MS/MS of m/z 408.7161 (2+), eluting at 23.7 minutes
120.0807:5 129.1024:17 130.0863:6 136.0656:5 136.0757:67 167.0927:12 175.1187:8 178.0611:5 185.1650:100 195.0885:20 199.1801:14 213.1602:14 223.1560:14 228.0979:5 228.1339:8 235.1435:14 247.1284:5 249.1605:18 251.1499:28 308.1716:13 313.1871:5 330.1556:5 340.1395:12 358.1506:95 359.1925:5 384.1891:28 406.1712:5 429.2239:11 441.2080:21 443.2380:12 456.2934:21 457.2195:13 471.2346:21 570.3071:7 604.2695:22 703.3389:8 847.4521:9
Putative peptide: IVYGHLD (prob. 0.99)
Elemental formula: C38H57N9O11; Monoisotopic mass: 815.4178 Da; Precursor error: -0.1 ppm; Intensity explained: 72%; Cleavages seen: 5 of 6; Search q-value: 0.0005; From protein: Aconitate hydratase, mitochondrial (Aco2, Q99KI0); Neutral mass: 815.418 Da
Explained peaks: 136.0757 immonium Y, 167.0927 internal-GH-CO, 185.1650 a2, 195.0885 internal-GH, 213.1602 b2, 223.1560 internal-HL-CO, 247.1284 y2, 251.1499 internal-HL, 308.1716 internal-GHL, 358.1506 internal-YGH, 384.1891 y3, 441.2080 y4, 457.2195 internal-VYGH, 471.2346 internal-YGHL, 570.3071 b5, 604.2695 y5, 703.3389 y6

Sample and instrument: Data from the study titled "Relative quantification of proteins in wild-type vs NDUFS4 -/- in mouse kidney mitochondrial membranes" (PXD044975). The sample comes from Mus musculus. The sample: material: kidney mitochondrial membranes; genotype: wild type; health: healthy; time: age 4-5 weeks. Enzyme used for proteolysis: trypsin. MS2 spectra: HCD, acquired on Q Exactive HF.